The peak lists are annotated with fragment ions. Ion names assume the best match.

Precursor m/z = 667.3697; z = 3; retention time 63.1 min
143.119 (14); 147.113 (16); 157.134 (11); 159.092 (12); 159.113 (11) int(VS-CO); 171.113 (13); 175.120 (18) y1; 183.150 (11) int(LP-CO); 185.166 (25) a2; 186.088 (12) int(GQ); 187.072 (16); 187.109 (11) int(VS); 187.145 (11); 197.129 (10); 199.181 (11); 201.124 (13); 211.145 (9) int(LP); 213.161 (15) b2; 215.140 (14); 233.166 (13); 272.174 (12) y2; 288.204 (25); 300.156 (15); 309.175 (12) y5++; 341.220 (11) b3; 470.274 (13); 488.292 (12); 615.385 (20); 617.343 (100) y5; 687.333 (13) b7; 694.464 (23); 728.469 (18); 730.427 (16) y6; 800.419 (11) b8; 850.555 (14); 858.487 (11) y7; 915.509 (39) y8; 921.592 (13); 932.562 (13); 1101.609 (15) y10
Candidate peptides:
1) IVQSGSDLVSVGQLPFTPR, 0.99
Modified residues: none | Monoisotopic mass: 1999.0738 Da | Precursor error: +6.7 ppm | Share of listed intensity explained: 52% | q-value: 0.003

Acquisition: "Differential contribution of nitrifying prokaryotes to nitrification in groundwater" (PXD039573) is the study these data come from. Sample details: material: groundwater filter biomass (0.2 µm); setting: karstic carbonate rock aquifer groundwater; extract: phenol-chloroform protein extract, in-gel tryptic digest. Protease: trypsin. The measurements used Q Exactive HF as the mass spectrometer and HCD for fragmentation.